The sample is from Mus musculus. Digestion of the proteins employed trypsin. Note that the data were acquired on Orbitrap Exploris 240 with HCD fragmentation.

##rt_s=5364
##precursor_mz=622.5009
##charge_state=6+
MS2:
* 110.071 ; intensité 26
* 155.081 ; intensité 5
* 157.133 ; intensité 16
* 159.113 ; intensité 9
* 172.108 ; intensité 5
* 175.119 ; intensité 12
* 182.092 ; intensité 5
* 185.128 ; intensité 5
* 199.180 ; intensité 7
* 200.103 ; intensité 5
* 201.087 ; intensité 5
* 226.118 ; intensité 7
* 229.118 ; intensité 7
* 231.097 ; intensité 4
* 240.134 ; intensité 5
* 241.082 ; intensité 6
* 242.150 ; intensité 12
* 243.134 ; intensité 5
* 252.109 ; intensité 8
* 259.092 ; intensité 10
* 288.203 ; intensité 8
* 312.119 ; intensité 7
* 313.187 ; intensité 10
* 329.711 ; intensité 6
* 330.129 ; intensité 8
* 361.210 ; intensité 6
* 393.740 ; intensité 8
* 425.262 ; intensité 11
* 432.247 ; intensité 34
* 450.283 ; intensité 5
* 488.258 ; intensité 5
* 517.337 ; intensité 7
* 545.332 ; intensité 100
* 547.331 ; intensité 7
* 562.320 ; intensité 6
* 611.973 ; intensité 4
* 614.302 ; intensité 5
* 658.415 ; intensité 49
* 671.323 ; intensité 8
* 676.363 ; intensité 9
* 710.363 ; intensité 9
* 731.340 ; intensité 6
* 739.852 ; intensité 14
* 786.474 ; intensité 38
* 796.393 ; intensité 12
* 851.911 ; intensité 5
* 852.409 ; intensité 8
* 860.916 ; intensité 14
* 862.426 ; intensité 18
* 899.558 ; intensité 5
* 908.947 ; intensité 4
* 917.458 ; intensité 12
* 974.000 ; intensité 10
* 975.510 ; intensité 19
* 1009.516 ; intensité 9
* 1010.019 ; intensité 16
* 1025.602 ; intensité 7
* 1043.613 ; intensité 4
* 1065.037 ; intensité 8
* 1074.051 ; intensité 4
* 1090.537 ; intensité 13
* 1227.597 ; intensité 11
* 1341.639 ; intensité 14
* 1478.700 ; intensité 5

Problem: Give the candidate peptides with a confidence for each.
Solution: (tmt)-MALIQLGSVEEAIQALIELHNHDLGENHHLR
Confidence in the match: 0.99

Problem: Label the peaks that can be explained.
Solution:
110.071  imm. H
157.133  internal-AL-CO
172.108  internal-QA-CO
175.119  y1
185.128  internal-AL
200.103  internal-QA
201.087  internal-EA
229.118  internal-VE
231.097  internal-EE-CO
241.082  internal-EE-H2O
242.150  internal-IQ
243.134  internal-IE
252.109  internal-HN
259.092  internal-EE
288.203  y2
312.119  internal-EEA-H2O
313.187  internal-AIQ
330.129  internal-EEA
361.210  b1
425.262  y3
432.247  b2
488.258  y8²⁺
517.337  a3
545.332  b3
562.320  y4
611.973  y15³⁺
614.302  y10²⁺
658.415  b4
671.323  y11²⁺
676.363  y5
731.340  y12-NH3²⁺
739.852  y12²⁺
786.474  b5
796.393  y13²⁺
851.911  y14-H2O²⁺
852.409  y14-NH3²⁺
860.916  y14²⁺
862.426  y7
899.558  b6
908.947  y15-NH3²⁺
917.458  y15²⁺
974.000  y16²⁺
975.510  y8
1009.516  y17²⁺
1010.019  y17²⁺ 13C
1025.602  b8-H2O
1043.613  b8
1065.037  y18-NH3²⁺
1090.537  y9
1227.597  y10
1341.639  y11
1478.700  y12

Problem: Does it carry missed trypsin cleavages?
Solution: It has none.

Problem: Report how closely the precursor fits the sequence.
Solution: m/z (calc) = 622.5010; error = -0.2 ppm.